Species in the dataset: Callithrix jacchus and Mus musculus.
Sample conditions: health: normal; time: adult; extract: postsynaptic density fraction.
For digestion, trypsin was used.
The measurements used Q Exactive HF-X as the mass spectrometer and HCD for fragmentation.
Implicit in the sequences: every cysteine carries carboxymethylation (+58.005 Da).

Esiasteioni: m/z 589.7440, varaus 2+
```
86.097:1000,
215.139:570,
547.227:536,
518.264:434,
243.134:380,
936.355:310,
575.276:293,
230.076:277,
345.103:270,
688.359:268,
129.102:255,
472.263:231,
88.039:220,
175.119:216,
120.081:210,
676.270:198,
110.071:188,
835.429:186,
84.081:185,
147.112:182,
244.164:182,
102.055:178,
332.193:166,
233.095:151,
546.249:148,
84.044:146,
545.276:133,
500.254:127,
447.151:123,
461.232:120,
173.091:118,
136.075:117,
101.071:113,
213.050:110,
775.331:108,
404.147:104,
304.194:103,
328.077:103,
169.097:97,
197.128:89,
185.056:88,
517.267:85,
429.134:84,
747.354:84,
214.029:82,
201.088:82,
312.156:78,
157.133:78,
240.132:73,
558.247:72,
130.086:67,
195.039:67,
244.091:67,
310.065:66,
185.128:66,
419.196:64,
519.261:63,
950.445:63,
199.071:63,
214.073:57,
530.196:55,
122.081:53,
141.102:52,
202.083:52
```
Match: LECVEPNCR
Est. probability: 99%
Formula: C46H75N13O19S2
Theoretical neutral mass: 1177.4744 Da
Mass error: -0.8 ppm
Explained intensity: 36%
Bond coverage: 5 of 8
Precursor neutral mass: 1177.473 Da
Labelled peaks: 86.10 = Imm-L/I | 215.14 = a2 | 547.23 = y4 | 243.13 = b2 | 936.36 = y7 | 175.12 = y1 | 676.27 = y5 | 102.06 = Imm-E | 84.04 = Imm-E-H2O | 775.33 = y6 | 404.15 = b3 | 530.20 = y4-NH3
Probably mixed in: DNDFINEGQK (2+, m/z 590.27): 147.11 = y1 | 230.08 = b2 | 332.19 = y3 | 345.10 = b3 | 461.23 = y4 | 575.28 = y5 | 688.36 = y6 | 835.43 = y7